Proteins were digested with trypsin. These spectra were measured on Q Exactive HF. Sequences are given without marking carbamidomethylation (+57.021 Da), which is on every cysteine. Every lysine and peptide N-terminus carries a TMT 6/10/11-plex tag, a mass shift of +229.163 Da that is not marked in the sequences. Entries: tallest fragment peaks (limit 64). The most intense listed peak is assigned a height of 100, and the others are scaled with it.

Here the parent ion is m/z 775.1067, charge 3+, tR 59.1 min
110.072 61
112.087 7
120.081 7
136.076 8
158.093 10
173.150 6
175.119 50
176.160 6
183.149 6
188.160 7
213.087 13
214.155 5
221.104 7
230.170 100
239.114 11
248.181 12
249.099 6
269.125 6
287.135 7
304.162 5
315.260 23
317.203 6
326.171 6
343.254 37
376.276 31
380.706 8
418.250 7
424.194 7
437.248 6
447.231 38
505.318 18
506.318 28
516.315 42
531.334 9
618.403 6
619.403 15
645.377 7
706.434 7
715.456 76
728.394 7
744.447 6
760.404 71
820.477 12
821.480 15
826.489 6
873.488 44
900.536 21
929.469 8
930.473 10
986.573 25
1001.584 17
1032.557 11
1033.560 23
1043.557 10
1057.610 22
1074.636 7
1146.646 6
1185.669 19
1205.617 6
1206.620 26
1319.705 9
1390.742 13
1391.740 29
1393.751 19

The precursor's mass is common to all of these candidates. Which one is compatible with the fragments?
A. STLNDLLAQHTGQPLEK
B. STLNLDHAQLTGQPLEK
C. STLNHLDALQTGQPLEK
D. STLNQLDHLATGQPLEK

The answer is A, STLNDLLAQHTGQPLEK. b and y ions matched to peaks: 15 for A, 11 for B, 10 for C and 10 for D.

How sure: confident, 99%
Marked peaks: 110.072 is imm H; 230.170 is cleaved tag; 269.125 is int(TGQ-H2O); 287.135 is int(TGQ); 317.203 is b1; 376.276 is y1; 418.250 is b2; 424.194 is int(QHTG); 505.318 is y2; 531.334 is b3; 618.403 is y3; 645.377 is b4; 715.456 is y4; 760.404 is b5; 826.489 is y5-NH3; 873.488 is b6; 900.536 is y6; 986.573 is b7; 1001.584 is y7; 1057.610 is b8; 1185.669 is b9